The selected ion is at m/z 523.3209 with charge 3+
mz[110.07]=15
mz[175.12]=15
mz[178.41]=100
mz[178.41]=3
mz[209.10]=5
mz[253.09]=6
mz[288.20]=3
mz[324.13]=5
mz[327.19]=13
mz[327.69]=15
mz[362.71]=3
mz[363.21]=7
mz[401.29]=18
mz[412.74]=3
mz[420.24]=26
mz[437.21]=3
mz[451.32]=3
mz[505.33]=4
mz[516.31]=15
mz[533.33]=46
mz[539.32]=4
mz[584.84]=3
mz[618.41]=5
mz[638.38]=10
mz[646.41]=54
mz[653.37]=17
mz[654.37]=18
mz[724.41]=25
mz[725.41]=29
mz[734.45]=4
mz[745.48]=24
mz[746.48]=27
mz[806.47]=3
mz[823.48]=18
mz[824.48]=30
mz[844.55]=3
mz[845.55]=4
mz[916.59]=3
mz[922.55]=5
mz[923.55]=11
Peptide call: (+304.21)-DLLVVAHDLIR
Est. probability: 99%
Formula: C65[13C]7H123N17[15N]2O19
Precursor mass error: -0.6 ppm
Explained intensity: 54%
Cleavages seen: 10 of 10
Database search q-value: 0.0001
Protein: Protein FAM118A (FAM118A, Q9NWS6)
Stretches of unproven order: none
Explained peaks:
110.07 → H immonium
175.12 → y1
209.10 → AH internal
253.09 → HD internal
288.20 → y2
324.13 → AHD internal
327.19 → y5^2
362.71 → y6^2
401.29 → y3
420.24 → b1
437.21 → AHDL internal
505.33 → a2
516.31 → y4
533.33 → b2
618.41 → a3
646.41 → b3
653.37 → y5
724.41 → y6
745.48 → b4
823.48 → y7
844.55 → b5
922.55 → y8

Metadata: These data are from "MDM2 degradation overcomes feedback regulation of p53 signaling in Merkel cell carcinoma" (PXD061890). The sample under study is from Homo sapiens. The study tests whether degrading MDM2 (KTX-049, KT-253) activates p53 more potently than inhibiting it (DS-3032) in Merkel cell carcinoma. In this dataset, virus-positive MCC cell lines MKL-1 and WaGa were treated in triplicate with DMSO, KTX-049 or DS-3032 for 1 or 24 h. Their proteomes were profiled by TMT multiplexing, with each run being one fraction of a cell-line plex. The proteins were cleaved with trypsin. The instrument was Orbitrap Fusion Lumos, and the fragmentation method was HCD.